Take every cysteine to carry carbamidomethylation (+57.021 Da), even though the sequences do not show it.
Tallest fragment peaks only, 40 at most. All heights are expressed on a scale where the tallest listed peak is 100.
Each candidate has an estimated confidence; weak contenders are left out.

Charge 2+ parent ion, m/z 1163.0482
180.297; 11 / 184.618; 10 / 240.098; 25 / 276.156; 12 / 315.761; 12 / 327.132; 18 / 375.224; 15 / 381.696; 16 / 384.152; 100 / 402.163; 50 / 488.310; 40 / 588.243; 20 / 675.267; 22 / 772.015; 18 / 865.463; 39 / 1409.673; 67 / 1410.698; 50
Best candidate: [Acetyl]-SQSGWNTIDSDAGVFTELVEK
Conf.: strong, 90%
PTMs: acetylation on the N-terminus; Calculated monoisotopic mass: 2324.0808 Da; Error: +0.4 ppm; Share of listed intensity explained: 73%; Bond coverage: 7 of 20; From protein: Ubiquitin carboxyl-terminal hydrolase (YUH2, A0A1D8PNY8); Location: 2-22; Protein's organism: Candida albicans; Neutral mass: 2324.082 Da; Stretches of unproven order: S1-G4, N6-I8, D9-V14, F15-E17, E20-K21
Assignments:
  240.098 b2-H2O
  276.156 y2
  327.132 b3-H2O
  375.224 y3
  384.152 b4-H2O
  402.163 b4
  488.310 y4
  588.243 b5
  865.463 y7
  1409.673 y13

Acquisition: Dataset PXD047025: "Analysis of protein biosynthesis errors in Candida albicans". Species sampled: Candida albicans. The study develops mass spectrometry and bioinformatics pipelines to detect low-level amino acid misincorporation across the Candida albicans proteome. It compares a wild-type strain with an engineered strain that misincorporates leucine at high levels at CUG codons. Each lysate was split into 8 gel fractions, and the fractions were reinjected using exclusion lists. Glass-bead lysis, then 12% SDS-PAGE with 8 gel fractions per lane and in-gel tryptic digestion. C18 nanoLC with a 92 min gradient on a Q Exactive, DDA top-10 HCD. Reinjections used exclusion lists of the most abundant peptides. The sample: strain: T0; genotype: wild type; material: cells; medium: YPD; time: exponential phase (OD 1.0-1.5). Digestion of the proteins employed trypsin. The instrument used was Q Exactive.